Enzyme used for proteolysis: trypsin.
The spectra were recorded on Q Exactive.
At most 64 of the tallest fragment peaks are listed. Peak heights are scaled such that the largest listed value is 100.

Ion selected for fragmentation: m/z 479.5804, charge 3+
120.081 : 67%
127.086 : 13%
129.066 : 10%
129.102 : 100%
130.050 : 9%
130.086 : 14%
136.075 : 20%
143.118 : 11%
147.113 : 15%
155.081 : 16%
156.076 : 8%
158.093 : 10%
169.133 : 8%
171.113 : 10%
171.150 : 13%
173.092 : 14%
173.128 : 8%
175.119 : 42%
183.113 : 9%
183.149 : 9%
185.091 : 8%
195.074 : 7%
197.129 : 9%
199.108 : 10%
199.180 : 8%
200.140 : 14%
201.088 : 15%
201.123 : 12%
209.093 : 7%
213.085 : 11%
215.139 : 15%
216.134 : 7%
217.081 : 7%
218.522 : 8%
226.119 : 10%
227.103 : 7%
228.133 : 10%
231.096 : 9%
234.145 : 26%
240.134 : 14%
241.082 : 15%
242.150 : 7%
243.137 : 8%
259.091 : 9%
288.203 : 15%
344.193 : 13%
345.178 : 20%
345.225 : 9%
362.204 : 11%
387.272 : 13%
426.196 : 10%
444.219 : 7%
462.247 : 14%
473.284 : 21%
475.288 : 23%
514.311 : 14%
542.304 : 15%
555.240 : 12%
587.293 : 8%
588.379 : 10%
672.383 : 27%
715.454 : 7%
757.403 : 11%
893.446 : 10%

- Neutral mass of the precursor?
  1435.719 Da, from (m/z − 1.00728) × 3.

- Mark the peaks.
  - F immonium, 120.081
- y1-H2O, 129.102
- y1-NH3, 130.086
- y1, 147.113
- y3-NH3^2, 173.092
- b3-H2O^2, 185.091
- y2-H2O, 216.134
- a2, 231.096
- y2, 234.145
- b2-H2O, 241.082
- b2, 259.091
- y3-H2O, 344.193
- y3-NH3, 345.178
- y3, 362.204
- b4-H2O, 426.196
- y4, 475.288
- b5-H2O, 555.240

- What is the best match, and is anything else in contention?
  EEKGEFEIIQSK - secure, 99%

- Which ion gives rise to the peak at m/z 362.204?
  The peak at m/z 362.204 is assigned to y3, which represents the last 3 residues (QSK), charge 1+.

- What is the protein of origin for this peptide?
  Phosphotransferase (AA0117_g2589, A0A4Q4NPQ0, Alternaria alternata), residues 101 to 112; it is shared, with other genes numbering 1.

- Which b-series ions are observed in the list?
  b2.

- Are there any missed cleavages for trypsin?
  Missed cleavage count: 1; located after K3.